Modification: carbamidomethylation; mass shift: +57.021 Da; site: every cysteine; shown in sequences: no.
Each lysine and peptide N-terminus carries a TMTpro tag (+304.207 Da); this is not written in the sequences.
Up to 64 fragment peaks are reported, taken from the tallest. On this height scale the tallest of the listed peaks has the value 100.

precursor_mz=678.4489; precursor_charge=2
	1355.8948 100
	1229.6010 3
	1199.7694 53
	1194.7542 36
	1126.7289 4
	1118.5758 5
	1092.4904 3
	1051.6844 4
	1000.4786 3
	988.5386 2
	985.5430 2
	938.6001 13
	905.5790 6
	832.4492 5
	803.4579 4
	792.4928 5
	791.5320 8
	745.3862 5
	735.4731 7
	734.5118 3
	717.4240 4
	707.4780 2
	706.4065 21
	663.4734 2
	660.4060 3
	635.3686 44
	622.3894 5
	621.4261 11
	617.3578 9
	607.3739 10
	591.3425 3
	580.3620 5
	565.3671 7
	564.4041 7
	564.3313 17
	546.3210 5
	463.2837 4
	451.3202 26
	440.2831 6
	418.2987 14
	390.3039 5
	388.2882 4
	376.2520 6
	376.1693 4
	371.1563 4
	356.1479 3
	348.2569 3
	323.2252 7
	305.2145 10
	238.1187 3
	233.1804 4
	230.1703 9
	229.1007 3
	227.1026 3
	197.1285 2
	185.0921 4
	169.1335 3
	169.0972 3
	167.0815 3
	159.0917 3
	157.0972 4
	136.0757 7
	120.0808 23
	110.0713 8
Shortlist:
1. LFGLGLK	99%
Molecular formula: C53[13C]14H112N10[15N]4O14
Share of listed intensity explained: 42%
Backbone bonds with an ion: 6 of 6
Source protein: RCG28487 (Gbp7, A6HW64)
Species: Rattus norvegicus
Measured neutral mass: 1354.883 Da
Labelled peaks:
| m/z | ion |
|---|---|
| 120.0808 | imm. F |
| 305.2145 | tag ion |
| 390.3039 | a1 |
| 418.2987 | b1 |
| 451.3202 | y1 |
| 564.4041 | y2 |
| 565.3671 | b2 |
| 621.4261 | y3 |
| 622.3894 | b3 |
| 707.4780 | a4 |
| 734.5118 | y4 |
| 735.4731 | b4 |
| 791.5320 | y5 |
| 792.4928 | b5 |
| 905.5790 | b6 |
| 938.6001 | y6 |
| 1355.8948 | precursor |

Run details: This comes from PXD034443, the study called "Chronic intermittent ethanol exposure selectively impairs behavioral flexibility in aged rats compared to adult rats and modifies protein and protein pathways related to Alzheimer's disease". Derived from Rattus norvegicus. Recorded for this sample: material: hippocampus; time: young adult (8 weeks old at start); tmt mix: ethanol gavage and water gavage rats; fraction: 7. Proteolytic enzyme: trypsin. The instrument used was Q Exactive HF.